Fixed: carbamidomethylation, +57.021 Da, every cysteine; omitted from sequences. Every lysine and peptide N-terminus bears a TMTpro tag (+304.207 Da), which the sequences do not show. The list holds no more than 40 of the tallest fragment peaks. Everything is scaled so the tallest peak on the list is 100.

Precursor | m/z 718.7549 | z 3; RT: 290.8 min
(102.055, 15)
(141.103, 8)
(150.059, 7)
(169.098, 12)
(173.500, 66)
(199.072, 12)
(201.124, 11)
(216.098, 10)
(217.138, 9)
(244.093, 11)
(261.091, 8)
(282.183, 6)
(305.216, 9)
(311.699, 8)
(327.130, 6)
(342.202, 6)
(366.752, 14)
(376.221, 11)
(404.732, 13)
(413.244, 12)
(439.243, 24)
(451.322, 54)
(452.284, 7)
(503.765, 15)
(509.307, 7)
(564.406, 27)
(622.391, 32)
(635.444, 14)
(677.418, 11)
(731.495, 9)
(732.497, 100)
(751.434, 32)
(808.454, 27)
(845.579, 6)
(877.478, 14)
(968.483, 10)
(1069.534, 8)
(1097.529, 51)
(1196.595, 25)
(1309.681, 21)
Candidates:
1) FGLEGCEVLIPALK	very high, 99%
Modified residues: only the fixed ones; Cleavages seen: 13 of 13; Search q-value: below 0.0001; Taxon: Mus musculus; Observed mass: 2153.243 Da; Stretches of unproven order: none
Fragment ions:
* 451.32 = y1
* 564.41 = y2
* 635.44 = y3
* 732.50 = y4
* 366.75 = y4++
* 845.58 = y5
* 452.28 = b1
* 509.31 = b2
* 622.39 = b3
* 751.43 = b4
* 808.45 = b5
* 968.48 = b6
* 1097.53 = b7
* 1196.60 = b8
* 1309.68 = b9
* 1069.53 = a7
* 141.10 = internal-PA-CO
* 169.10 = internal-PA
* 282.18 = internal-IPA
* 342.20 = internal-EVL
* 102.06 = imm E
* 305.22 = intact tag

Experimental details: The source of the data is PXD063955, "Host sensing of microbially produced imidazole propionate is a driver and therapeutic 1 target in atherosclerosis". The sample analysed here came from Mus musculus. Peptides were generated by digestion with trypsin. Acquisition: HCD on Orbitrap Fusion.